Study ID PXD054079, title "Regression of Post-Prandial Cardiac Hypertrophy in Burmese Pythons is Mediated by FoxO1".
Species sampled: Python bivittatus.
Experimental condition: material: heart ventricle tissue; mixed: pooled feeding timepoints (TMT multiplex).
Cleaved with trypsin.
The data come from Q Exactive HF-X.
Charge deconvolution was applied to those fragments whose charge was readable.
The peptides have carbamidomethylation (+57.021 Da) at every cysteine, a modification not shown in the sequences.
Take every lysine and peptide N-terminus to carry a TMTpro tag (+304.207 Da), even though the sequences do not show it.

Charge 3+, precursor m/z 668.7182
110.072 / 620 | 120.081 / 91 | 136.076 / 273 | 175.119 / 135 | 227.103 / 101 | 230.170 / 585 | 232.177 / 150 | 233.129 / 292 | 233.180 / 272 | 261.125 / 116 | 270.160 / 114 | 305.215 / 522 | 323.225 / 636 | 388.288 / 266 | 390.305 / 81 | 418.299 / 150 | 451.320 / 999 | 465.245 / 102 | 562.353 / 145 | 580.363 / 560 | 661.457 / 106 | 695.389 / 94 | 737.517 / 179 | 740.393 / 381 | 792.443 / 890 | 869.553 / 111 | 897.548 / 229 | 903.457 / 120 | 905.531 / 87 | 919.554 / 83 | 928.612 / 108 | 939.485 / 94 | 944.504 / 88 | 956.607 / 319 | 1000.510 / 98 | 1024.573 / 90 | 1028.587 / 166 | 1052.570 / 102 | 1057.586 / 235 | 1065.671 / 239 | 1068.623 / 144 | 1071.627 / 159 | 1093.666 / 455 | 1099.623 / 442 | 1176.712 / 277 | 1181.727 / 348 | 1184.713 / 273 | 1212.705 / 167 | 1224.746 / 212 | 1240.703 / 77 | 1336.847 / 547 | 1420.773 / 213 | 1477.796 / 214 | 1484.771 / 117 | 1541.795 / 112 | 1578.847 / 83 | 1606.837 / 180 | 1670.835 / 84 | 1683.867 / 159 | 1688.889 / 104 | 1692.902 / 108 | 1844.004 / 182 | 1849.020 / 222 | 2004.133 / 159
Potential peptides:
- KCW[Oxidation]IPDEK, probability 90%
PTMs: oxidation on W3
Chemical formula: C72[13C]21H149N15[15N]6O24S
Monoisotopic mass: 2003.1332 Da
Error: -0.2 ppm
Explained intensity: 33%
Cleavages seen: 7 of 7
Protein: Myosin heavy chain, cardiac muscle isoform isoform X3 (LOC103050634, A0A9F2QWV4)
Protein positions: 123-130
Species: Python bivittatus
Precursor neutral mass: 2003.133 Da
Interpreted peaks: 451.320 y1+, 580.363 y2+, 695.389 y3+, 792.443 y4+, 905.531 y5+, 737.517 b1+, 897.548 b2+, 1099.623 b3+, 1212.705 b4+, 562.353 y2-H2O+, 869.553 a2+, 1071.627 a3+, 1184.713 a4+, 2004.133 parent+, 305.215 whole tag